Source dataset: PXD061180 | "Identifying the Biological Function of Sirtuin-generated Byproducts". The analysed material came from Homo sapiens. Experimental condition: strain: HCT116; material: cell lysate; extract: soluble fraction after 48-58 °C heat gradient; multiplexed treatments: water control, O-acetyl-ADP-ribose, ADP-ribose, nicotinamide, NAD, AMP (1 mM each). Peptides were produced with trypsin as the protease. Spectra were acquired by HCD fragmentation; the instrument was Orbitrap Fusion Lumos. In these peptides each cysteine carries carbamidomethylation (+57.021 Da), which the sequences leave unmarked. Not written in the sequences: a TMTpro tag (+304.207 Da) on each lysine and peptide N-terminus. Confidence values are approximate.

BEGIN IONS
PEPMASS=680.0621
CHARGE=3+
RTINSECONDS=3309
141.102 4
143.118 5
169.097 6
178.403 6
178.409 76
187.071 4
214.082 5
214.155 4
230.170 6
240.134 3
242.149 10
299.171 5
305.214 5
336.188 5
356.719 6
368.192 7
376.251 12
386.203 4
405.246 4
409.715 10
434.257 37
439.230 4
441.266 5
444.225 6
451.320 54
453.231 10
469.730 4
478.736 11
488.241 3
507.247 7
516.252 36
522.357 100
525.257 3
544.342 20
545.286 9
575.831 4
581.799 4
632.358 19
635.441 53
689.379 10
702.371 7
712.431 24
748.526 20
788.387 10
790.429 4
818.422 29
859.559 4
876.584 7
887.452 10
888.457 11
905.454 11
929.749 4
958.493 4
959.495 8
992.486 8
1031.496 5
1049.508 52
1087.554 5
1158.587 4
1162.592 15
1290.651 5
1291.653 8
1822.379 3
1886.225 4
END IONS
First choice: EPTGESSGLQLLAK
Confidence in the match: 99%
Close rivals: none
Formula: C77[13C]14H154N18[15N]4O29
Calculated mass: 2037.1603 Da
Error: +2.0 ppm
Share of listed intensity explained: 55%
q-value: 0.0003
Species: Homo sapiens
Residues the ladder does not order: P2-T3
Labelled peaks:
522.357 → y2
451.320 → y1
635.441 → y3
1049.508 → b8
434.257 → b1
818.422 → b5
748.526 → y4
632.358 → b3
1162.592 → b9
905.454 → b6
689.379 → b4
242.149 → int LQ
992.486 → b7
876.584 → y5
1031.496 → b8-H2O
305.214 → intact tag
1290.651 → b10
299.171 → int GLQ
187.071 → int GE
214.155 → int LQ-CO
859.559 → y5-NH3
386.203 → int SGLQ
790.429 → a5